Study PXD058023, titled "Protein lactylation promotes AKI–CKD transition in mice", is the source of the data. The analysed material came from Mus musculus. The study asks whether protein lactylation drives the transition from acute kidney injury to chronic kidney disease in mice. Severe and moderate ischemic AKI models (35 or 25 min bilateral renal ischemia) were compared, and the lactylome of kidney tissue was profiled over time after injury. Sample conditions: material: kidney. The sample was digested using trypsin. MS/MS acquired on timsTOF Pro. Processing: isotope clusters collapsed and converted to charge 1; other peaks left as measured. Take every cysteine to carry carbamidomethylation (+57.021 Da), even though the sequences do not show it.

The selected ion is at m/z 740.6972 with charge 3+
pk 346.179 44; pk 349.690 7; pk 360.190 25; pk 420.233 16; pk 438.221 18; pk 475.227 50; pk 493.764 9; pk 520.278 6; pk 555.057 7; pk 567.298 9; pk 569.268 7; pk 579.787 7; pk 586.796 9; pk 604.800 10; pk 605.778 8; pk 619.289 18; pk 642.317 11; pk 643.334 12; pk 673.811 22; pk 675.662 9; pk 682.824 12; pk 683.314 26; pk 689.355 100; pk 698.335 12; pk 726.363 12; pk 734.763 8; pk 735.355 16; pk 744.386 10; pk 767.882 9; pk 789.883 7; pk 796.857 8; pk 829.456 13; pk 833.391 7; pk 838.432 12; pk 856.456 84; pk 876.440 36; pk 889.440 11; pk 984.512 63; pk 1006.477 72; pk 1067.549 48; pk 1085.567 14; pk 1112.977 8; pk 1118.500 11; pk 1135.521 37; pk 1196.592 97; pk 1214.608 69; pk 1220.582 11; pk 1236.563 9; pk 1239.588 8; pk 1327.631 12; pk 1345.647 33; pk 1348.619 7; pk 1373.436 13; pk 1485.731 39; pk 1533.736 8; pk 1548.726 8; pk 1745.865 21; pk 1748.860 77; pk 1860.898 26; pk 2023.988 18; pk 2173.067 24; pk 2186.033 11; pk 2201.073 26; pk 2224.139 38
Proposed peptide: PVYPGQTLQTEMWK[+86.0368]EGNR
ID confidence: 0.90
Theoretical neutral mass: 2219.0681 Da; Precursor mass error: +0.8 ppm; Explained intensity: 61%; Bonds covered: 11 of 17; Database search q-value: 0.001; Protein match: Peroxisomal multifunctional enzyme type 2 (Hsd17b4, P51660); Protein's organism: Mus musculus; Measured neutral mass: 2219.070 Da; Order not shown by the fragments: P1-V2, P4-Q6, T7-L8, G16-R18
Identified fragments: 346.179 y(3); 360.190 b(3); 438.221 y(6)^2; 475.227 y(4); 642.317 b(6); 673.811 y(10)-H2O^2; 682.824 y(10)^2; 689.355 y(5); 789.883 y(12)^2; 838.432 b(8)-H2O; 856.456 b(8); 984.512 b(9); 1006.477 y(7); 1067.549 b(10)-H2O; 1085.567 b(10); 1118.500 y(8)-NH3; 1135.521 y(8); 1196.592 b(11)-H2O; 1214.608 b(11); 1236.563 y(9); 1327.631 b(12)-H2O; 1345.647 b(12); 1745.865 b(14); 1860.898 y(15); 2023.988 y(16)